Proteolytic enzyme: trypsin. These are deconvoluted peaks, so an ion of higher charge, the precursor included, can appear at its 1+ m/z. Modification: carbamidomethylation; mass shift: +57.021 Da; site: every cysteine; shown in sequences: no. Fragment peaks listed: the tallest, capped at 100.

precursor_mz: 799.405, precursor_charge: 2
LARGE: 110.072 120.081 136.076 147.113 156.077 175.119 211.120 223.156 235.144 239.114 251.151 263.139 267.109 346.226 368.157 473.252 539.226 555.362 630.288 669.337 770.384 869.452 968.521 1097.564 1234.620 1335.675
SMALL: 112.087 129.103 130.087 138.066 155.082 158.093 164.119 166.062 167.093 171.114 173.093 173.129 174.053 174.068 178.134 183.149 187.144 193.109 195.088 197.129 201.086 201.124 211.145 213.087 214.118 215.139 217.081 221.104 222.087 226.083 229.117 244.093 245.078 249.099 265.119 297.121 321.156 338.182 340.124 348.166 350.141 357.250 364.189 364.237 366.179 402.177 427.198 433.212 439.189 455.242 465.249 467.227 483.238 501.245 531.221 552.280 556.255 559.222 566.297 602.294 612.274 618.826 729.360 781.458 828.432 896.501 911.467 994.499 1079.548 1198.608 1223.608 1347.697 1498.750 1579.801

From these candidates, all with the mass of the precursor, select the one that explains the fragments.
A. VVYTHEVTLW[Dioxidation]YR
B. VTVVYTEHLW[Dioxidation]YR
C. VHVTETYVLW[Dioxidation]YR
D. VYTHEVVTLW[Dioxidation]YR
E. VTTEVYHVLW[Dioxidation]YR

D: VYTHEVVTLW[Dioxidation]YR.

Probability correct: 90%
Labelled peaks: H immonium at 110.072, R-NH3 immonium at 112.087, Y immonium at 136.076, y1-NH3 at 158.093, int VT-CO at 173.129, y1 at 175.119, int TL-CO at 187.144, int TL-H2O at 197.129, int VT at 201.124, int TH-CO at 211.120, int TL at 215.139, int TH-H2O at 221.104, int EV at 229.117, a2 at 235.144, int TH at 239.114, int HE-H2O at 249.099, b2 at 263.139, int YT at 265.119, int HE at 267.109, y2-NH3 at 321.156, y2 at 338.182, int HEV-H2O at 348.166, b3 at 364.189, int HEV at 366.179, int THE at 368.157, int YTH at 402.177, int TLW[Dioxidation] at 433.212, int HEVV at 465.249, int THEV at 467.227, a4 at 473.252, b4-H2O at 483.238, b4 at 501.245, int YTHE at 531.221, y3-NH3 at 539.226, y3 at 556.255, a5 at 602.294, b5-H2O at 612.274, b5 at 630.288, y4 at 669.337, b6 at 729.360, y5 at 770.384, b7 at 828.432, y6 at 869.452, b8-H2O at 911.467, y7 at 968.521, y8-H2O at 1079.548, y8 at 1097.564, y9 at 1234.620, y10 at 1335.675, y11 at 1498.750